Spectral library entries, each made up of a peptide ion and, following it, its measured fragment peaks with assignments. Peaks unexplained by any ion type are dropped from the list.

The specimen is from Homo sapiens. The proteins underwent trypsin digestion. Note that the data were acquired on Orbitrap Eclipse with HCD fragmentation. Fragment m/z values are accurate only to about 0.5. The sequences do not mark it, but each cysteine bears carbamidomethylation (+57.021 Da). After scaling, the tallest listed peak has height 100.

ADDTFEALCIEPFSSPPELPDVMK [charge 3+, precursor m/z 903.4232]
147.05; 19 y1 | 464.88; 31 y8++
513.36; 79 y9++ | 532.34; 25 b5-H2O
550.10; 31 b5 | 589.39; 29 y5
679.32; 22 b6 | 702.30; 21 y6
722.56; 23 y13++ | 732.30; 16 b7-H2O
750.24; 19 b7 | 845.33; 17 b8-H2O
863.38; 16 b8 | 928.42; 50 y8
930.64; 17 b17-H2O++ | 1023.49; 23 b9
1025.62; 100 y9 | 1026.55; 46 y9 isotope
1112.61; 27 y10 | 1199.52; 26 y11
Conf.: very high